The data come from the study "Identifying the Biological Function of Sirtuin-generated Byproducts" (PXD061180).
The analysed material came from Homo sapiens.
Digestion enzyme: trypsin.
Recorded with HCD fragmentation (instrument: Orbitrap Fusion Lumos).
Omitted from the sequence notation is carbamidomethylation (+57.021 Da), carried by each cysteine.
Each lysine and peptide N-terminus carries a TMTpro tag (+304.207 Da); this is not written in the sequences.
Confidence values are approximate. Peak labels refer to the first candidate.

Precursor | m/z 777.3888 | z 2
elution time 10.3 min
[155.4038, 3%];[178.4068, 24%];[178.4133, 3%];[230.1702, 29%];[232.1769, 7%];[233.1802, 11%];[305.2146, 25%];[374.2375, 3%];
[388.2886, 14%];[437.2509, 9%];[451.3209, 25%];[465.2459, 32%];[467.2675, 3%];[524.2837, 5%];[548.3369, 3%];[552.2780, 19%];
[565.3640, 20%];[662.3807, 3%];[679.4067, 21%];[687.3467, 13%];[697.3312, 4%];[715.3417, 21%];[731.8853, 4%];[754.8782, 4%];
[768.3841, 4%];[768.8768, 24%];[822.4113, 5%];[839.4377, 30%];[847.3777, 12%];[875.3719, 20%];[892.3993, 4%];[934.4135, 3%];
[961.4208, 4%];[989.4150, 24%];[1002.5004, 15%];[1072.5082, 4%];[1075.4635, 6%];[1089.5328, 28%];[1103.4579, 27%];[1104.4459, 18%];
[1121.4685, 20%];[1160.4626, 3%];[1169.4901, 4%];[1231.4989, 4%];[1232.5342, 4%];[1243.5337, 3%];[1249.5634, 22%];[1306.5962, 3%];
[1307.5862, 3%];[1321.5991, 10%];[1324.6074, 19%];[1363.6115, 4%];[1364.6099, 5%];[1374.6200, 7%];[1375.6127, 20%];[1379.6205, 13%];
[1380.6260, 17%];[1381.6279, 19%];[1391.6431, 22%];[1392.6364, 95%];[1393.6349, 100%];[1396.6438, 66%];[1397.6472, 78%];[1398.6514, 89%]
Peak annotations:
451.3209  y1 +K
565.3640  y2 +N
679.4067  y3 +N
839.4377  y4 +C
1002.5004  y5 +Y
1089.5328  y6 +S
465.2459  b1 +C
552.2780  b2 +S
715.3417  b3 +Y
875.3719  b4 +C
989.4150  b5 +N
1103.4579  b6 +N
548.3369  y2-NH3
662.3807  y3-NH3
822.4113  y4-NH3
1072.5082  y6-NH3
697.3312  b3-H2O
437.2509  a1
524.2837  a2
687.3467  a3
847.3777  a4
961.4208  a5
1075.4635  a6
768.3841  precursor-H2O^2
768.8768  precursor-NH3^2
305.2146  intact tag
Match: CSYCNNK, 99%
Modified residues: only the fixed ones; Calculated monoisotopic mass: 1552.7623 Da; Mass error: +0.5 ppm; Bonds covered: 6 of 6; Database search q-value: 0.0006; From protein: LIM domain and actin-binding protein 1 (LIMA1, Q9UHB6); Organism: Homo sapiens